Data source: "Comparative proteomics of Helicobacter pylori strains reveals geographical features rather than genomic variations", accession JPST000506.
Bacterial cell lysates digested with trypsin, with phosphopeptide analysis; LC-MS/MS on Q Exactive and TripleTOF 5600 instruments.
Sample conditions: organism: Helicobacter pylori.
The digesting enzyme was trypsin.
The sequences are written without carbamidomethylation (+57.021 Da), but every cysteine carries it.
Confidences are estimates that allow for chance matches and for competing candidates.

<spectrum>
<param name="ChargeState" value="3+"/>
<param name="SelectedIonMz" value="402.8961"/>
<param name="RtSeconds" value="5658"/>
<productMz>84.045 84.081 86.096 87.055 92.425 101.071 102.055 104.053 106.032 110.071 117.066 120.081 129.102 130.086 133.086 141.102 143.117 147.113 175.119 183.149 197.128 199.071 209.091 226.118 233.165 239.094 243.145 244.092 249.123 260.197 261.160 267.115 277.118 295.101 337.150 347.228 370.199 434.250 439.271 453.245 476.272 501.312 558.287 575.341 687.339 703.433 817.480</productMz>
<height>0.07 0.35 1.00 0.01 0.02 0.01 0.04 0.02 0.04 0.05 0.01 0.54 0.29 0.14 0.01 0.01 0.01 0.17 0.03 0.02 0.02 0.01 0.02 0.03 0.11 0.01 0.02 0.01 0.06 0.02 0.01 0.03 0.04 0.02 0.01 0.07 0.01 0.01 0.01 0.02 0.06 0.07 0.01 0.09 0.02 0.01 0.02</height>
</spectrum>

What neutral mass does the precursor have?
First m/z − 1.00728, then × 3: 1205.666 Da.

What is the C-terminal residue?
Lysine, K.

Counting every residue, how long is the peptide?
10 residues in total.

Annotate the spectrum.
- y1, 147.113
- y2, 260.197
- y3, 347.228
- y4, 476.272
- y5, 575.341
- y6, 703.433
- y7, 817.480
- b2, 261.160
- y1-18, 129.102
- y1-17, 130.086
- a2, 233.165
- internal-NK, 243.145
- internal-EN, 244.092
- internal-FE-28, 249.123
- internal-FE, 277.118
- E-18 immonium, 84.045
- K-17 immonium, 84.081
- L/I immonium, 86.096
- N immonium, 87.055
- E immonium, 102.055
- F immonium, 120.081

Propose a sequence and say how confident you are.
* LFENKVESLK, probability 99%

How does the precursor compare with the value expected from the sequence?
m/z calculated: 402.8958. Resulting error: +0.7 ppm.